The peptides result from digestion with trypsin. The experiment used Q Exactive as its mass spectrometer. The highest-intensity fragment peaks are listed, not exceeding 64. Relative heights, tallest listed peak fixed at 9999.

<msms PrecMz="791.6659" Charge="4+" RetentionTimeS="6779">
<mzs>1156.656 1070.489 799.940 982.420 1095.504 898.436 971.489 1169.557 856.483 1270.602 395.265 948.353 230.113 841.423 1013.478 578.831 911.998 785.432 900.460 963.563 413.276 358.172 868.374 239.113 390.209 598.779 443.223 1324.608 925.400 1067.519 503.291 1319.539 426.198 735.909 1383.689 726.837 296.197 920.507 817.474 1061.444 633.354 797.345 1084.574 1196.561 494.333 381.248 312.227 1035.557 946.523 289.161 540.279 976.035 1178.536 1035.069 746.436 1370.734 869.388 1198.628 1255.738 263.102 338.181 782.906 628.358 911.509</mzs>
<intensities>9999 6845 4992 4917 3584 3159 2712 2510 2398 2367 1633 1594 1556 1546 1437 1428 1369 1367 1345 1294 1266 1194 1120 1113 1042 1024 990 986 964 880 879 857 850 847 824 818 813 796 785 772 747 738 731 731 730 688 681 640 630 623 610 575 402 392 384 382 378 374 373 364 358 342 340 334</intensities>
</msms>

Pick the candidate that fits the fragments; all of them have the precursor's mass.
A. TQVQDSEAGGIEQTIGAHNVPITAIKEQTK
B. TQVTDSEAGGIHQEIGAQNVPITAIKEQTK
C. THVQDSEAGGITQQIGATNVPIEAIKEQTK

C (THVQDSEAGGITQQIGATNVPIEAIKEQTK). Matching b and y ions: 4 for A, 8 for B and 23 for C.

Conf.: strong
Ion assignments: y10 = 1156.656; y15++ = 799.940; b10 = 982.420; b11 = 1095.504; y16++ = 856.483; int. TQ = 230.113; y10++ = 578.831; y17-NH3++ = 911.998; int. TQQ = 358.172; b8 = 868.374; b2 = 239.113; b12++ = 598.779; b13 = 1324.608; b9 = 925.400; y13++ = 735.909; b14++ = 726.837; y17++ = 920.507; y7 = 817.474; y5 = 633.354; b7 = 797.345; b12 = 1196.561; y8 = 946.523; y18-NH3++ = 976.035; b12-H2O = 1178.536; y19++ = 1035.069; y6 = 746.436; b3 = 338.181; y11++ = 628.358; y17-H2O++ = 911.509
Another precursor seems to contribute: VVITVGDGPGFYTTR (2+, m/z 791.42): b3 = 312.227; b4 = 413.276; y4 = 540.279; y7 = 841.423; y8 = 898.436; y10 = 1070.489; y11 = 1169.557; y12 = 1270.602; y13 = 1383.689